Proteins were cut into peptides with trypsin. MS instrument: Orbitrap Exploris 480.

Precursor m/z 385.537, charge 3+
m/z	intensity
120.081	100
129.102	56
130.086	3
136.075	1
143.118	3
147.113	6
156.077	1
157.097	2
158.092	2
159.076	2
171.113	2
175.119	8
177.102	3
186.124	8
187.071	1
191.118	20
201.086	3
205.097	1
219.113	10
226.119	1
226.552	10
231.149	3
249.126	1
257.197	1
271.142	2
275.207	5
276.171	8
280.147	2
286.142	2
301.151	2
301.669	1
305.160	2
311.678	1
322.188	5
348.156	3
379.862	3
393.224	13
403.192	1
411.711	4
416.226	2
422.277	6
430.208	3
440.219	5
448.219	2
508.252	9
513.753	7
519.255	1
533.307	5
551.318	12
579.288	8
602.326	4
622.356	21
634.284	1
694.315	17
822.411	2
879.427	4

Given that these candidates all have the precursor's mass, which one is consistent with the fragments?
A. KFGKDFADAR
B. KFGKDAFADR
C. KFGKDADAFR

Option C, KFGKDADAFR.

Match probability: 0.99
Identified fragments:
- 120.08: imm(F)
- 158.09: y1-NH3
- 159.08: int. DA-CO
- 175.12: y1
- 177.10: int. FG-CO
- 186.12: int. GK
- 187.07: int. DA
- 191.12: int. AF-CO
- 205.10: int. FG
- 219.11: int. AF
- 231.15: b4(2+)
- 276.17: b2
- 280.15: b5-NH3(2+)
- 301.15: int. GKD
- 305.16: y2-NH3
- 322.19: y2
- 379.86: prec-NH3(3+)
- 393.22: y3
- 403.19: y7-NH3(2+)
- 411.71: y7(2+)
- 440.22: y8(2+)
- 448.22: int. FGKD
- 508.25: y4
- 513.75: y9(2+)
- 579.29: y5
- 694.32: y6
- 822.41: y7
- 879.43: y8